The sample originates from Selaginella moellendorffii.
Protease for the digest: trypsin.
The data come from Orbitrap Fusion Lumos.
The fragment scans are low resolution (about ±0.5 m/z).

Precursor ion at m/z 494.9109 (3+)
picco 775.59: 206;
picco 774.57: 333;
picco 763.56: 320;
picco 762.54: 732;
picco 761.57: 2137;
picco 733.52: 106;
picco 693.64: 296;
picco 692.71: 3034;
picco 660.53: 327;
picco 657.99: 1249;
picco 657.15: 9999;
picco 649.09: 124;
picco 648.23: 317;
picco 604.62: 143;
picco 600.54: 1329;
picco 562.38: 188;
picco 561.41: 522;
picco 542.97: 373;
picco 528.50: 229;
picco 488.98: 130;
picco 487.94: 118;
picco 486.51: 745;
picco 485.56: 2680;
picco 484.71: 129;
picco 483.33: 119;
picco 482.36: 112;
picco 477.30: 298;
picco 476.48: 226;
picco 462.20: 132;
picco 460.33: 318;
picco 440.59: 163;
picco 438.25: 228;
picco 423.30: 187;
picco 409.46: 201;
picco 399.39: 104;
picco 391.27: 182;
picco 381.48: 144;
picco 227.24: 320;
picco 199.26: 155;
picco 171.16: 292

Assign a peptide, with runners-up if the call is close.
VALDDHVENVESR
Confidence: confident, 99%
Could also be: none

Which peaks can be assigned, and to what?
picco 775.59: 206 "?";
picco 774.57: 333 "?";
picco 763.56: 320 "?";
picco 762.54: 732 "?";
picco 761.57: 2137 "?";
picco 733.52: 106 "?";
picco 693.64: 296 "?";
picco 692.71: 3034 "y12++";
picco 660.53: 327 "?";
picco 657.99: 1249 "?";
picco 657.15: 9999 "y11++";
picco 649.09: 124 "?";
picco 648.23: 317 "?";
picco 604.62: 143 "?";
picco 600.54: 1329 "y10++";
picco 562.38: 188 "?";
picco 561.41: 522 "?";
picco 542.97: 373 "y9++";
picco 528.50: 229 "?";
picco 488.98: 130 "?";
picco 487.94: 118 "?";
picco 486.51: 745 "?";
picco 485.56: 2680 "y8++";
picco 484.71: 129 "?";
picco 483.33: 119 "?";
picco 482.36: 112 "?";
picco 477.30: 298 "?";
picco 476.48: 226 "?";
picco 462.20: 132 "?";
picco 460.33: 318 "?";
picco 440.59: 163 "?";
picco 438.25: 228 "?";
picco 423.30: 187 "?";
picco 409.46: 201 "?";
picco 399.39: 104 "?";
picco 391.27: 182 "?";
picco 381.48: 144 "?";
picco 227.24: 320 "?";
picco 199.26: 155 "?";
picco 171.16: 292 "b2"